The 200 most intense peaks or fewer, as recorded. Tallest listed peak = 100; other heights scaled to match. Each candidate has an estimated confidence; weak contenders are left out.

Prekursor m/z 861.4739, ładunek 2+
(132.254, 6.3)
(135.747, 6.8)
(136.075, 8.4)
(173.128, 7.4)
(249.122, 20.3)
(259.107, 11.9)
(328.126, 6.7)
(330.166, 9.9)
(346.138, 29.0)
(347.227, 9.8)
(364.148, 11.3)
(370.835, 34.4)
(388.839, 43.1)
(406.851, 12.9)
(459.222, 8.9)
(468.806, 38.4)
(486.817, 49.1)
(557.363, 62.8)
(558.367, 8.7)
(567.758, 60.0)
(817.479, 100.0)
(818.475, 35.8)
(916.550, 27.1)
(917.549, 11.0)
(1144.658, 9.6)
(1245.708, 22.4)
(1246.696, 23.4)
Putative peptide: EFSITDLVPYPISLK (99%)
Theoretical neutral mass: 1720.9287 Da
Precursor error: +2.6 ppm
Backbone bonds with an ion: 7 of 14
Observed mass: 1720.933 Da
Ion assignments: 136.075 imm(Y) | 249.122 a2 | 259.107 b2-H2O | 330.166 int(ITD) | 346.138 b3-H2O | 347.227 y3 | 364.148 b3 | 459.222 b4-H2O | 557.363 y5 | 558.367 y5+i | 817.479 y7 | 818.475 y7+i | 916.550 y8 | 917.549 y8+i | 1144.658 y10 | 1245.708 y11

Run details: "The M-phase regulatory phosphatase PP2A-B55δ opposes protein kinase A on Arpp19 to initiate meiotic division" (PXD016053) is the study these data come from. The sample was sourced from Xenopus laevis. The protein sample was treated with trypsin for digestion. Analysis was carried out on Q Exactive Plus.